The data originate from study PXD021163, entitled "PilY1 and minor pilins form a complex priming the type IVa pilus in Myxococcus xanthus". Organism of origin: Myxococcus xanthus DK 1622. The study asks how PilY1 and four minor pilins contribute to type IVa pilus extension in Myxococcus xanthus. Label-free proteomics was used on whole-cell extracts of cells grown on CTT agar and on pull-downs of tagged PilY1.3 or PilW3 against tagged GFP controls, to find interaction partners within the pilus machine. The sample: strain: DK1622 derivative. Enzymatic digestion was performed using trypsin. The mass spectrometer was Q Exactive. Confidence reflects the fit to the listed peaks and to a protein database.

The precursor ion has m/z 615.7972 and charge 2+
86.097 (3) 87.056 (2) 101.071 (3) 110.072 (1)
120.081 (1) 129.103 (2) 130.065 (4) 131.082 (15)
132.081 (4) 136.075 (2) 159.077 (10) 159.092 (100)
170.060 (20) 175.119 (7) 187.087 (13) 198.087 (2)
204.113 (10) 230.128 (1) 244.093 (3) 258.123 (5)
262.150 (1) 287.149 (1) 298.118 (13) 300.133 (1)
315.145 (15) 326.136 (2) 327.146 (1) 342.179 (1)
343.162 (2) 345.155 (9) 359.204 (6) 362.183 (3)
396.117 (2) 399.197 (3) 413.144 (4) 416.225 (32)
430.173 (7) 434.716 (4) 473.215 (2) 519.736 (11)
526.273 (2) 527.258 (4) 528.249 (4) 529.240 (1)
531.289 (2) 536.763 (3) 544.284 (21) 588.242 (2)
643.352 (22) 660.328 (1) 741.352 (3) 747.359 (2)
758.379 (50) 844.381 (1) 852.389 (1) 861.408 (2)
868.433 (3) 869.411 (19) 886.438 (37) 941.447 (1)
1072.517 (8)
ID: SAWQDVQGPSR (confidence 0.99)
Precursor error: +0.8 ppm; Share of listed intensity explained: 79%; Protein: N-succinylarginine dihydrolase (astB, Q1DDF6); Precursor neutral mass: 1229.580 Da; Residues whose order the peaks leave open: S1-A2
Assignments: 175.119 y1 +R, 262.150 y2 +S, 359.204 y3 +P, 416.225 y4 +G, 544.284 y5 +Q, 643.352 y6 +V, 758.379 y7 +D, 886.438 y8 +Q, 1072.517 y9 +W, 536.763 y9 2+, 159.077 b2 +SA, 345.155 b3 +W, 473.215 b4 +Q, 588.242 b5 +D, 342.179 y3-NH3, 399.197 y4-NH3, 526.273 y5-H2O, 527.258 y5-NH3, 741.352 y7-NH3, 868.433 y8-H2O, 869.411 y8-NH3, 434.716 y8-H2O 2+, 528.249 y9-NH3 2+, 327.146 b3-H2O, 131.082 a2, 230.128 AW-CO internal, 244.093 QD internal, 258.123 AW internal, 287.149 WQ-CO internal, 315.145 WQ internal, 343.162 QDV internal, 430.173 WQD internal, 529.240 WQDV internal, 101.071 imm. Q, 159.092 imm. W